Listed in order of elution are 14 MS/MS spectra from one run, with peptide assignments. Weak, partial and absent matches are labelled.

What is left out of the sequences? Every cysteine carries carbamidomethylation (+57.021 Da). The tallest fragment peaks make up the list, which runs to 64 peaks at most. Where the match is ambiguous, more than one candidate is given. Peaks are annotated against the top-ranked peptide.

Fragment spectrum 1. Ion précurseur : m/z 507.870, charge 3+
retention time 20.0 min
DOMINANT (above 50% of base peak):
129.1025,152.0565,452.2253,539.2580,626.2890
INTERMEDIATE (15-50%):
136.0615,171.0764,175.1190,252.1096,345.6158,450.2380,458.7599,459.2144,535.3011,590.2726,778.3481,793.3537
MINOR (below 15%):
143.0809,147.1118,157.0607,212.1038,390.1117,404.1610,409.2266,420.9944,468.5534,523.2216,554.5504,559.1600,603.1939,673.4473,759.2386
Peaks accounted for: y6 626.2890; y5 539.2580; y4 452.2253; y1 175.1190; b2 252.1096; b6-18^2+ 345.6158; b5-18 603.1939; b5-98 523.2216
First choice: HNS[+79.9663]TTSSTSSGGYR (45%); HNSTTS[+79.9663]STSSGGYR (15%); HNSTTSS[+79.9663]TSSGGYR (10%); HNST[+79.9663]TSSTSSGGYR (10%)
Precursor neutral mass: 1520.588 Da

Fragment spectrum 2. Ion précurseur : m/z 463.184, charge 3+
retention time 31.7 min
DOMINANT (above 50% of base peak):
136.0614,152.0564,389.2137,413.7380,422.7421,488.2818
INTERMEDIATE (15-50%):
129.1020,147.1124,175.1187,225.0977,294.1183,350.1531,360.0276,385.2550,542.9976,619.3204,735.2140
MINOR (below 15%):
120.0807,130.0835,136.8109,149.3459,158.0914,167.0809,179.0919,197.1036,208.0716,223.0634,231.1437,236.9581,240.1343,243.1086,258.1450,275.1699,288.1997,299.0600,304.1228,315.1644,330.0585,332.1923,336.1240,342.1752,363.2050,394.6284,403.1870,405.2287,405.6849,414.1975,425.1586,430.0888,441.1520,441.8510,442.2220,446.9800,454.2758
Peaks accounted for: y4 389.2137; y5 488.2818; b2 225.0977; y1-18 129.1020; y6 619.3204; b3-98 294.1183; y1 147.1124; y2-17 258.1450; y3 332.1923; b4-98 441.1520; int VGGQ 342.1752; int GGQ 243.1086; p-64^3+ 441.8510; a2 197.1036; b6-98^2+ 336.1240; y3-17 315.1644; y2 275.1699
First choice: SHS[+79.9663]M[+15.9949]ETMVGGQK (65%); SHS[+79.9663]METM[+15.9949]VGGQK (30%); SHSM[+15.9949]ET[+79.9663]MVGGQK (5%)
Protein: Rap1 GTPase-activating protein 2 (RAP1GAP2, Q684P5)
Species: Homo sapiens
Precursor neutral mass: 1386.530 Da

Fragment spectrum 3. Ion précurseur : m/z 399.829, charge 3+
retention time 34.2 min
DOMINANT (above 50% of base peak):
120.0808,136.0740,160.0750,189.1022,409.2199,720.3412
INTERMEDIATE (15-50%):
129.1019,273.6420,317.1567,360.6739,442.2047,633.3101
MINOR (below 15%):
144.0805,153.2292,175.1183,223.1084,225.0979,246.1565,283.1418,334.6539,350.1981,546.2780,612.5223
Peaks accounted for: immonium Y 136.0740; y3 409.2199; immonium F 120.0808; y6 720.3412; y4^2+ 273.6420; y6^2+ 360.6739; y5 633.3101; y5^2+ 317.1567; y7^2+ 442.2047; y4 546.2780; y1 175.1183; y2 246.1565; int SH 225.0979
First choice: S[+79.9663]FYSSHYAR (98%)
Monoisotopic mass: 1196.4652 Da
Bond coverage: 7 of 8
Protein: Periphilin-1 (PPHLN1, Q8NEY8)
Species: Homo sapiens
Precursor neutral mass: 1196.465 Da

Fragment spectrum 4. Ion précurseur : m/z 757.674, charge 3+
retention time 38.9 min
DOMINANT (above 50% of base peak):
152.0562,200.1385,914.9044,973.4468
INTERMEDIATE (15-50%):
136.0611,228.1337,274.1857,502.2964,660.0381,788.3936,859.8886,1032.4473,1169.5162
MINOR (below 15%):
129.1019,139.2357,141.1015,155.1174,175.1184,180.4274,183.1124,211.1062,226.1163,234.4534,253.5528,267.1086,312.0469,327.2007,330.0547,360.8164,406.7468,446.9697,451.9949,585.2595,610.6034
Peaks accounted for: a2 200.1385; y17-98^2+ 973.4468; y10 1169.5162; b2 228.1337; y15-98^2+ 859.8886; y2 274.1857; y9 1032.4473; y7 788.3936; y4 502.2964; y10^2+ 585.2595; y1 175.1184; b3 327.2007; int EH 267.1086; b2-17 211.1062
First choice: NIVQS[+79.9663]TEHLHEDNGDVEVR (50%); NIVQST[+79.9663]EHLHEDNGDVEVR (50%)
Protein: ATPase family AAA domain-containing protein 2 (ATAD2, Q6PL18)
Species: Homo sapiens
Precursor neutral mass: 2270.000 Da

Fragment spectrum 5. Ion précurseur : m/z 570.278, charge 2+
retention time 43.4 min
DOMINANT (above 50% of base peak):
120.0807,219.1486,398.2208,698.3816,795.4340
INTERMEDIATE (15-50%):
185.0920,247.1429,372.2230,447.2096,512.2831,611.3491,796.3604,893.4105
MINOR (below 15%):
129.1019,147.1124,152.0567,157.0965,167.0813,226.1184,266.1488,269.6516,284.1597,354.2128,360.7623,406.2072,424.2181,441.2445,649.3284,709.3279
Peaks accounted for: y8-98^2+ 398.2208; y8-98 795.4340; immonium F 120.0807; a2 219.1486; y7-98 698.3816; y8^2+ 447.2096; b5-18 512.2831; y3 372.2230; y6-98 611.3491; y8 893.4105; int PS 185.0920; y7 796.3604; b2 247.1429; int PS-28 157.0965; y6 709.3279; y4-98 441.2445; int PS-18 167.0813; y1 147.1124; int PQ 226.1184; y1-18 129.1019; int PSV-18 266.1488; int PSV 284.1597; y3-18 354.2128
First choice: VFPSVAS[+79.9663]PQK (99%)
Monoisotopic mass: 1138.5424 Da
Bond coverage: 5 of 9
Protein: Hemogen (HEMGN, Q9BXL5)
Species: Homo sapiens
Precursor neutral mass: 1138.541 Da

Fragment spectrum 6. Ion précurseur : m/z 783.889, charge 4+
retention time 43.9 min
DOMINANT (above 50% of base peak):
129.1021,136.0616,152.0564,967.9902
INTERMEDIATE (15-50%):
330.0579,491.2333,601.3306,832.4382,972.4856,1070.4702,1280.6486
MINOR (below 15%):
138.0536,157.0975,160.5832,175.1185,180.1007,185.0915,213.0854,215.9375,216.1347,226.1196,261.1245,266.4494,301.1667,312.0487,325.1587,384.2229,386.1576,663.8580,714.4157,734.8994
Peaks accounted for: y19^2+ 967.9902; y12 1280.6486; y5 601.3306; y16^2+ 832.4382; b10 1070.4702; b5-98 491.2333; b10-98 972.4856; b3 325.1587; y6 714.4157; y1 175.1185; int PASK 384.2229; int PD 213.0854; int SP-28 157.0975; int SK 216.1347; y5^2+ 301.1667; int SP 185.0915; int GPA 226.1196
First choice: [-17.0265]-QGRPS[+79.9663]PTSPVKPSSPASKPDGPAELPLTDR (75%); [-17.0265]-QGRPSPTS[+79.9663]PVKPSSPASKPDGPAELPLTDR (15%)
Protein: Rap guanine nucleotide exchange factor 1 (RAPGEF1, Q13905)
Species: Homo sapiens
Precursor neutral mass: 3131.527 Da

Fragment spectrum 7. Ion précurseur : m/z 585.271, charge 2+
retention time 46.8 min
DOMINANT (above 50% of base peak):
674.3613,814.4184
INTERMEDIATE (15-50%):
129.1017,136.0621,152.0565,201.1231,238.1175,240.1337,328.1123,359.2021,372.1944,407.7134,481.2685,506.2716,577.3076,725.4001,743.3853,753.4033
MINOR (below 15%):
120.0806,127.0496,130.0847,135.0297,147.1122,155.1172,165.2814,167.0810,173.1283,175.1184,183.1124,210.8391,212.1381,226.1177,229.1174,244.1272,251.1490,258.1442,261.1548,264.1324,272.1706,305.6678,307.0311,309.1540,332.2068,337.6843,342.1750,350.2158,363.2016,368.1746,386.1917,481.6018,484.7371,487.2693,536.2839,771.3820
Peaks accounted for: y8-98 814.4184; y6 674.3613; y8-98^2+ 407.7134; y4 506.2716; b3-18 240.1337; y7-98 743.3853; y3 359.2021; int SL 201.1231; y5 577.3076; y7-98^2+ 372.1944; y2 272.1706; immonium F 120.0806; b3 258.1442; y1 175.1184; y6^2+ 337.6843; p-98^2+ 536.2839; int SL-28 173.1283; int SL-18 183.1124; y3-17 342.1750; b2-18 127.0496
First choice: GSLAS[+79.9663]PAFSPR (99%)
Monoisotopic mass: 1168.5278 Da
Bond coverage: 7 of 10
Protein: SH3 and multiple ankyrin repeat domains protein 3 (SHANK3, Q9BYB0)
Species: Homo sapiens
Precursor neutral mass: 1168.527 Da

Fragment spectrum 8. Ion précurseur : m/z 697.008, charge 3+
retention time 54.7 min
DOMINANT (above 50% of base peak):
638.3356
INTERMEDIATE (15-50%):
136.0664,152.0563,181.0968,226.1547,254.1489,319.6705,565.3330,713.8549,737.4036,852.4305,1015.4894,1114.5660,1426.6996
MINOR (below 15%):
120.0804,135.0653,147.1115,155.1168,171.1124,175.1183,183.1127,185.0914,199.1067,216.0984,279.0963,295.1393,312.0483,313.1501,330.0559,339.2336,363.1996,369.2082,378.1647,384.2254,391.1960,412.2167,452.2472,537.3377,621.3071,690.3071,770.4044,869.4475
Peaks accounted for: y5 638.3356; y8 1015.4894; y6 737.4036; y12^2+ 713.8549; y7 852.4305; y12 1426.6996; b6-98 565.3330; y5^2+ 319.6705; y9 1114.5660; b3-98 254.1489; int PT-18 181.0968; y15^2+ 869.4475; int PSQVYD 690.3071; int PSQ 313.1501; int PSQV 412.2167; int PT 199.1067; int PSQ-18 295.1393; y5-17 621.3071; y1 175.1183; y13^2+ 770.4044; int QVY 391.1960; int YD 279.0963; int PT-28 171.1124; b5-98 452.2472; y6^2+ 369.2082; int VYD 378.1647; int SQ 216.0984; int PS 185.0914
First choice: AS[+79.9663]LPTLPSQVYDVPTQHR (99%)
Monoisotopic mass: 2088.0041 Da
Bond coverage: 9 of 17
Protein: Cas scaffolding protein family member 4 (CASS4, Q9NQ75)
Species: Homo sapiens
Precursor neutral mass: 2088.002 Da

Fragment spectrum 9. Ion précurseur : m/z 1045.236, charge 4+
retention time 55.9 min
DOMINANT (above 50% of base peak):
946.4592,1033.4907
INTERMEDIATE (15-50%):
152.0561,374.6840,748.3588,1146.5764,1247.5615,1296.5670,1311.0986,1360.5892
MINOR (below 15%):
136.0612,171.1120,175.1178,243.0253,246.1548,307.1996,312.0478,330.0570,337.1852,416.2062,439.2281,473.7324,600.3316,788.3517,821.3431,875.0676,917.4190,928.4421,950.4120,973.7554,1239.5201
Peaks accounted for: y8 946.4592; y9 1033.4907; b24^2+ 1296.5670; y10 1146.5764; b25^2+ 1360.5892; y6^2+ 374.6840; y6 748.3588; b24-98^2+ 1247.5615; b27^3+ 973.7554; y3 439.2281; y8-18 928.4421; y8^2+ 473.7324; y1 175.1178; y7-18^2+ 416.2062
First choice: [-17.0265]-QLSADSAEAHSAHQQPPHYTTS[+79.9663]ALQQALLSPTPPDYTR (15%); [-17.0265]-QLSADSAEAHS[+79.9663]AHQQPPHYTTSALQQALLSPTPPDYTR (10%); [-17.0265]-QLSADS[+79.9663]AEAHSAHQQPPHYTTSALQQALLSPTPPDYTR (10%); [-17.0265]-QLSADSAEAHSAHQQPPHYT[+79.9663]TSALQQALLSPTPPDYTR (5%)
Precursor neutral mass: 4176.915 Da

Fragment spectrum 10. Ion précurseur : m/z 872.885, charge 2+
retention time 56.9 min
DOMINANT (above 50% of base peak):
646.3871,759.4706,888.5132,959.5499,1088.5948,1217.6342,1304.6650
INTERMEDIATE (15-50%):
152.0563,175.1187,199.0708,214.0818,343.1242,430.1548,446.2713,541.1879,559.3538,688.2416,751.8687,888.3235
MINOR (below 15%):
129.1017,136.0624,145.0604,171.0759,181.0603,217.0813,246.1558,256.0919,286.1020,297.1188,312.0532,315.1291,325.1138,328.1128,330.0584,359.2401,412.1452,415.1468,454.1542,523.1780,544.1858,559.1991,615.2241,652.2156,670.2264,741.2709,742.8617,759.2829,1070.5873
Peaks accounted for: y9 959.5499; y6 646.3871; y8 888.5132; y10 1088.5948; y7 759.4706; y12 1304.6650; y11 1217.6342; y4 446.2713; b4-98 343.1242; y5 559.3538; int ES-18 199.0708; y1 175.1187; y14-98^2+ 751.8687; b3-98 214.0818; b7-98 688.2416; b9-98 888.3235; b5-98 430.1548; y2 246.1558; b6-98 559.1991; y10-18 1070.5873; b8-98 759.2829; y3 359.2401; int ES 217.0813; b2 145.0604
First choice: SGS[+79.9663]ESEEAELSLSLAR (95%); S[+79.9663]GSESEEAELSLSLAR (5%)
Monoisotopic mass: 1743.7564 Da
Bond coverage: 13 of 15
Protein: LysM and putative peptidoglycan-binding domain-containing protein 2 (LYSMD2, Q8IV50)
Species: Homo sapiens
Precursor neutral mass: 1743.755 Da

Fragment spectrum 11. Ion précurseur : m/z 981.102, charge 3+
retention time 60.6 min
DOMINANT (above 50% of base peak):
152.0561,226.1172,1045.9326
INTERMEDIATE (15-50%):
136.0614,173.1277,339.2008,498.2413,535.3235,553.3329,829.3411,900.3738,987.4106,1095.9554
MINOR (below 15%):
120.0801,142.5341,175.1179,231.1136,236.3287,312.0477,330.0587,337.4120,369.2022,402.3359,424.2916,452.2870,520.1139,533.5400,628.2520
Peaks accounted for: y20-98^2+ 1045.9326; int PQ 226.1172; int PQL 339.2008; y9 987.4106; y7 829.3411; a2 173.1277; y8 900.3738; int PQLLT 553.3329; y4 498.2413; y1 175.1179; int PQLL 452.2870; immonium F 120.0801; y3 369.2022
First choice: TVPQLLTPGLMGESS[+79.9663]ESFSASEDEGHR (30%); TVPQLLTPGLMGESSES[+79.9663]FSASEDEGHR (25%); TVPQLLTPGLMGES[+79.9663]SESFSASEDEGHR (25%)
Protein: Phosphatase and actin regulator 2 (PHACTR2, O75167)
Species: Homo sapiens
Precursor neutral mass: 2940.284 Da

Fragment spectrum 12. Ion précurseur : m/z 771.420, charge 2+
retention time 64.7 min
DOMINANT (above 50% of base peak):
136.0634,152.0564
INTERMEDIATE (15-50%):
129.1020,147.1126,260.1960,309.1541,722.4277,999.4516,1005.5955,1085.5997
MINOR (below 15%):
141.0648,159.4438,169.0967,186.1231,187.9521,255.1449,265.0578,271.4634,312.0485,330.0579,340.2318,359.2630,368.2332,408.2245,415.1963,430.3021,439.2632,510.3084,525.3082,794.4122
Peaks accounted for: y1-18 129.1020; y2 260.1960; b9 999.4516; y1 147.1126; p-98^2+ 722.4277; y9 1005.5955; b11-98 1085.5997; y3 359.2630; b2 186.1231; y4 430.3021; b5-98 439.2632; b3-98 255.1449; b2-17 169.0967
First choice: KGS[+79.9663]LAALYDLAVLK (99%)
Monoisotopic mass: 1540.8266 Da
Bond coverage: 7 of 13
Protein: Nuclear factor related to kappa-B-binding protein (NFRKB, Q6P4R8)
Species: Homo sapiens
Precursor neutral mass: 1540.825 Da

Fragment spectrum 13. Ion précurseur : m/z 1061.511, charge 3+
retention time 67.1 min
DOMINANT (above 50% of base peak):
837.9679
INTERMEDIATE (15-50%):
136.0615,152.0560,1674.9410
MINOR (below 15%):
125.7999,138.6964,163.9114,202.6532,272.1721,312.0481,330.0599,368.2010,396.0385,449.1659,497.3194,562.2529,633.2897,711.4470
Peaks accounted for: y15^2+ 837.9679; y15 1674.9410; y4 497.3194; y2 272.1721; b6-98 633.2897; y6 711.4470; b5-98 562.2529; b4-98 449.1659
First choice: S[+79.9663]YSELAEGAAYAGASPPWLQAEAATLPKPR (25%); SYS[+79.9663]ELAEGAAYAGASPPWLQAEAATLPKPR (20%); SYSELAEGAAYAGAS[+79.9663]PPWLQAEAATLPKPR (15%)
Precursor neutral mass: 3181.511 Da

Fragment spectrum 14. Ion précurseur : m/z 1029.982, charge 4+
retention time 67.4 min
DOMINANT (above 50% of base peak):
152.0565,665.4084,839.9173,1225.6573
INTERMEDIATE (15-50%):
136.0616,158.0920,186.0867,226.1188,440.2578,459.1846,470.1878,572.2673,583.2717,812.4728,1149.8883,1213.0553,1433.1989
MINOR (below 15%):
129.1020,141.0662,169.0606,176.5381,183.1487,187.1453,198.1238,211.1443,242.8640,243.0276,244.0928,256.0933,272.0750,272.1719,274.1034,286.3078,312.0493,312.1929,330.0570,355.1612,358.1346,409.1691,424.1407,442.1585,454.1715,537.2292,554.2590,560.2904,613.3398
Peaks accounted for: y6 665.4084; y12-98 1225.6573; y15-98^2+ 839.9173; y4 440.2578; b2 186.0867; y25-98^2+ 1433.1989; int PQED 470.1878; int PQEDL 583.2717; int PQ 226.1188; a2 158.0920; y7 812.4728; b5 459.1846; b6 572.2673; int GDT 274.1034; y2 272.1719; b4 358.1346; b5-17 442.1585; int PQE 355.1612; b6-18 554.2590; y12-98^2+ 613.3398; int PLY[+79.9663] 454.1715; b2-17 169.0606; int GDT-18 256.0933; int PQ-28 198.1238; int EN 244.0928; int TLP 312.1929; int LP 211.1443; int LP-28 183.1487
First choice: NAGDTLPQEDLPLTKPEMFENPLY[+79.9663]GS[+79.9663]LSSFPKPAPR (40%); NAGDTLPQEDLPLTKPEMFENPLY[+79.9663]GSLS[+79.9663]SFPKPAPR (20%); NAGDTLPQEDLPLTKPEMFENPLY[+79.9663]GSLSS[+79.9663]FPKPAPR (10%)
Precursor neutral mass: 4115.899 Da

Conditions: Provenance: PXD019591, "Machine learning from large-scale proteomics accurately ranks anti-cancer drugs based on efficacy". The analysed material came from Homo sapiens. Conditions of this sample: material: cancer cell line. The digest was prepared with trypsin. Analysis was carried out on Q Exactive Plus.